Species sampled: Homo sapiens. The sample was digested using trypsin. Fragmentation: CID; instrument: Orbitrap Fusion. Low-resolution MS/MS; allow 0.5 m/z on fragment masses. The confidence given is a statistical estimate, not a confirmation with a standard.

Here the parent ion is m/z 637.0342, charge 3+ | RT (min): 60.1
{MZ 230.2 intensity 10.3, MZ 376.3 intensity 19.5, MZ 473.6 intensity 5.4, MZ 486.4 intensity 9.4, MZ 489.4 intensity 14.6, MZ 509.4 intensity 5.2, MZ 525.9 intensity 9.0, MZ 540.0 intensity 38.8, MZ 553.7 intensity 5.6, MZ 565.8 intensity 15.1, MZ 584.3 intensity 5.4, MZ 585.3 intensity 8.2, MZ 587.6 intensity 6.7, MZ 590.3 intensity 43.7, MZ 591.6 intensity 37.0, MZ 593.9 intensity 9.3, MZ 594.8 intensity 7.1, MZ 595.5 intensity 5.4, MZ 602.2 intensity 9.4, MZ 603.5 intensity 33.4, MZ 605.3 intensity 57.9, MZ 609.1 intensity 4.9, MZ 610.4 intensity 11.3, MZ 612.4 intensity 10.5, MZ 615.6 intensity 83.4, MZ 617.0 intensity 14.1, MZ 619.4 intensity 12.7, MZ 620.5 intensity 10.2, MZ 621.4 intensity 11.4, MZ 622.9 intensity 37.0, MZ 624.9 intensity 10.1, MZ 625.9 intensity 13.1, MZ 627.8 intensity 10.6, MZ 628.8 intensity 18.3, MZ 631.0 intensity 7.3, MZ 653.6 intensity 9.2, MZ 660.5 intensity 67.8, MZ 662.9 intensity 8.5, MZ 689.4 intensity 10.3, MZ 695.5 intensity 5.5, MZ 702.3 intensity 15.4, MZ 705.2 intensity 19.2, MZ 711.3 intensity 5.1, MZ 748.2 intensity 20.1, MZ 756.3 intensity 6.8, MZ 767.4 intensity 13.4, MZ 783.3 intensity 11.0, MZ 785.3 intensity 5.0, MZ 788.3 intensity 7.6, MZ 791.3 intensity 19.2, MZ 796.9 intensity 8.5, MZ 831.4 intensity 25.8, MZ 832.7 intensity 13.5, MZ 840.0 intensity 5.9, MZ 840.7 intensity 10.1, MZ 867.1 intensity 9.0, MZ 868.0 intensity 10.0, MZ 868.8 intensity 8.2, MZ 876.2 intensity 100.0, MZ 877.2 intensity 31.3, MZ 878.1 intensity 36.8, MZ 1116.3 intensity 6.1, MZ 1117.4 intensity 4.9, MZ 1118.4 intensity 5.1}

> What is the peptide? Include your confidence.
- (tmt)-NMDMK(tmt)PGSTLK(tmt): very high, 99%

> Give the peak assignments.
376.3: y1+
489.4: y2+
831.4: y6+
783.3: y10++
540.0: b5++
617.0: b7++
767.4: b10++
590.3: b3+ or y3+
660.5: y8++ or b8++
631.0: precursor-H2O+++

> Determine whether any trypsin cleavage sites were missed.
Missed sites: 0.

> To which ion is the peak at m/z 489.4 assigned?
The peak at m/z 489.4 comes from y2+, that is, the last 2 residues (LK), charge 1+.